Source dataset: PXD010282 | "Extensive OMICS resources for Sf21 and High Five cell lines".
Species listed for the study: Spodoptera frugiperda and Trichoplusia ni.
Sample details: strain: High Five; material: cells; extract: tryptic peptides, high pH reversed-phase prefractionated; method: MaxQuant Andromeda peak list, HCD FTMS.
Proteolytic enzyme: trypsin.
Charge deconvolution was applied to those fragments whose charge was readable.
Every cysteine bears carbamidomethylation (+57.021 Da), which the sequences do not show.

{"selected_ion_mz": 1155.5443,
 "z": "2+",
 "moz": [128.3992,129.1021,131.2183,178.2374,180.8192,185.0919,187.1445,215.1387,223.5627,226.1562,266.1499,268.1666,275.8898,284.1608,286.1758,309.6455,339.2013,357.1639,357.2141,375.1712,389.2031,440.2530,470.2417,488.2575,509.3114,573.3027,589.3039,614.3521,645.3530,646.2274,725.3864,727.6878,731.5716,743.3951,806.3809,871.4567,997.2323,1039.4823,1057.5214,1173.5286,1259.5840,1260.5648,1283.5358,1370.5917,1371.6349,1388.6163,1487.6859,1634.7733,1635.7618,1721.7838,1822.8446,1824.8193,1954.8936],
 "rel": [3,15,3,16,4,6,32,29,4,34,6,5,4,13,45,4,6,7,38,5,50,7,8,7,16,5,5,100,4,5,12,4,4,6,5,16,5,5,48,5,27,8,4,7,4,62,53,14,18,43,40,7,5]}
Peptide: TLAAMTSFVESDGEGAEPKPSVS
Est. probability: 0.99
Mods: none
Elemental formula: C98H156N24O38S
Theoretical neutral mass: 2309.0733 Da
Backbone bonds with an ion: 14 of 22
From protein: Protein disulfide-isomerase (LOC113501048, A0A7E5WAY7)
Order not shown by the fragments: T1-L2, S11-D12, G13-E14, G15-A16, P18-K19, P20-S23
Ions assigned:
- y6, 614.3521
- y14, 1388.6163
- y15, 1487.6859
- y4, 389.2031
- y11, 1057.5214
- b3, 286.1758
- y17, 1721.7838
- y18, 1822.8446
- b4, 357.2141
- PK internal, 226.1562
- a2, 187.1445
- b2, 215.1387
- y13, 1259.5840
- y9, 871.4567
- PKPSV internal, 509.3114
- y16, 1634.7733
- PSV internal, 284.1608
- y7-H2O, 725.3864
- b5-H2O, 470.2417
- b5, 488.2575
- y14-H2O, 1370.5917
- PSV-H2O internal, 266.1499
- b4-H2O, 339.2013
- y7, 743.3951
- PS internal, 185.0919
- b6, 589.3039
- y21-H2O²⁺, 1039.4823
- AAMT internal, 375.1712
- b3-H2O, 268.1666